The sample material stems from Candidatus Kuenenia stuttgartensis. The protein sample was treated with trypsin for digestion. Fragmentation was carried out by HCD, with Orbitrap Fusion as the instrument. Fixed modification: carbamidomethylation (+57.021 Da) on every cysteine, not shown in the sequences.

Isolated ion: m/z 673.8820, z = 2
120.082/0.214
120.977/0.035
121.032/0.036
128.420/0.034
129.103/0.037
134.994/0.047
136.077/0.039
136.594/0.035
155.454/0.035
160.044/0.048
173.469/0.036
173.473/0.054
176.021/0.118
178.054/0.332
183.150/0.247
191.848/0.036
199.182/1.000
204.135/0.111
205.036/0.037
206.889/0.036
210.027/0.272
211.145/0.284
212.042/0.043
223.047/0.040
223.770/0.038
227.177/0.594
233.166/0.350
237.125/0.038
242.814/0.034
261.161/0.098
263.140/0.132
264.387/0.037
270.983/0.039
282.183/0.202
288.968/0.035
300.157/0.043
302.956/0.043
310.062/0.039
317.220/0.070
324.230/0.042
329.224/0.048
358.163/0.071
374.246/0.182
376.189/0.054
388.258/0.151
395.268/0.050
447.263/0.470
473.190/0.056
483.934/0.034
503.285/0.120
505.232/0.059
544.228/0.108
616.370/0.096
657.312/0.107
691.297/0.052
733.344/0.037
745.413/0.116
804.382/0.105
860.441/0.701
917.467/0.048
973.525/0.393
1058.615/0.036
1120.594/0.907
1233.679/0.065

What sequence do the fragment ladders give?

The precursor appears at m/z 673.8820 with charge 2+; its neutral mass is 1345.749 Da.

y ladder from the C-terminus, baseline water + proton = 19.018:
y2 204.135: +185.117 = a mass that would fit G + K
y3 317.220: +113.085 = L/I
y4 388.258: +71.038 = A
y5 503.285: +115.027 = D
y6 616.370: +113.085 = L/I
y7 745.413: +129.043 = E
y8 860.441: +115.028 = D
y9 973.525: +113.084 = L/I
y10 1120.594: +147.069 = F
y11 1233.679: +113.085 = L/I
What is left from the last y ion to MH+: 113.08 = L/I

b ladder, starting at 1.007 for a proton, read from the N-terminus:
b2 227.177: +226.170 = a mass that would fit L/I + L/I
b3 374.246: +147.069 = F

Partial sequence: LLFLDELDAL[gap 185.117]. L stands for leucine or isoleucine, which have the same mass.

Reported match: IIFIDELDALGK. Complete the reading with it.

185.117 Da is GK, whose residues add up to 185.116.
Whole peptide: calculated 1345.749 Da, measured 1345.749.

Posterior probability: 0.99
Fragment matches:
  120.082 imm F
  129.103 y1-H2O
  199.182 a2
  204.135 y2
  227.177 b2
  233.166 int. IF-CO
  261.161 int. IF
  300.157 int. LDA
  317.220 y3
  358.163 int. IDE
  374.246 b3
  376.189 int. FID
  388.258 y4
  473.190 int. DELD
  503.285 y5
  505.232 int. FIDE
  616.370 y6
  745.413 y7
  860.441 y8
  973.525 y9
  1120.594 y10
  1233.679 y11